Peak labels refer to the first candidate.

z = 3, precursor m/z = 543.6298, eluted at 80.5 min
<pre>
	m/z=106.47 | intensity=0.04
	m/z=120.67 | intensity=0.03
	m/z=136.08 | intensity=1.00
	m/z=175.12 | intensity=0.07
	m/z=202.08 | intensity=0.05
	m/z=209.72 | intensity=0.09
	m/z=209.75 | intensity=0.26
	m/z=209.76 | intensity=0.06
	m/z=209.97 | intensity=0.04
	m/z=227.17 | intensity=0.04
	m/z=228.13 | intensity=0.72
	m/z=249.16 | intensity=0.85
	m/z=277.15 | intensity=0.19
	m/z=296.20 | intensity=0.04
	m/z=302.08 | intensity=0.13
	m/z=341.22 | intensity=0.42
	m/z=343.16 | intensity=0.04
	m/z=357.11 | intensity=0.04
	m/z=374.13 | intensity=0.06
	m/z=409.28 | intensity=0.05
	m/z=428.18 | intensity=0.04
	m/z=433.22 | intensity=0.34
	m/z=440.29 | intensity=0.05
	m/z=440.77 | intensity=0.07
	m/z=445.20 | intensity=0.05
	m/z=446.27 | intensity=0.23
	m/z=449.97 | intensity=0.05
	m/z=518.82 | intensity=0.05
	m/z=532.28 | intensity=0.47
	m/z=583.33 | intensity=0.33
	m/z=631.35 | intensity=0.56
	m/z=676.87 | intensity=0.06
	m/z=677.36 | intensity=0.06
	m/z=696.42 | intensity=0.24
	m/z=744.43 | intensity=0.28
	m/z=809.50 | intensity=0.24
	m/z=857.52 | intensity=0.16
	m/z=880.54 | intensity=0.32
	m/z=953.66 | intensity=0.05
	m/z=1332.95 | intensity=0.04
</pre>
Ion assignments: 175.12 [y1 +R]; 446.27 [y4 +GIT]; 583.33 [y5 +H]; 696.42 [y6 +I]; 809.50 [y7 +L]; 880.54 [y8 +A]; 440.77 [y8++]; 518.82 [y10++ +GV]; 676.87 [y13++ +SND]; 277.15 [b2 +YL]; 677.36 [b13++]; 249.16 [a2]; 202.08 [int. SN]; 227.17 [int. LI]; 228.13 [int. GVA]; 341.22 [int. GVAL]; 343.16 [int. DGVA]; 374.13 [int. SNDG]; 136.08 [immonium Y]
ID: YLSNDGVALIHGITR (high, 99%)
Mods: none; Chemical formula: C72H117N21O22; Error: -0.4 ppm; Bonds covered: 9 of 14; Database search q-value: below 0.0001; Order not fixed by the main ion series: Y1-L2, S3-D5, G6-V7, G12-I13

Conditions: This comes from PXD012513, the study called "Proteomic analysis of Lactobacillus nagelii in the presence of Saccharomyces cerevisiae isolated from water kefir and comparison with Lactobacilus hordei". Recorded for this sample: organism: Liquorilactobacillus hordei; strain: TMW 1.1822; material: whole culture cells; treatment: none (single culture); time: 10 hour; medium: water kefir medium. Digestion was done with trypsin. Spectra were acquired by HCD fragmentation; the instrument was Q Exactive HF.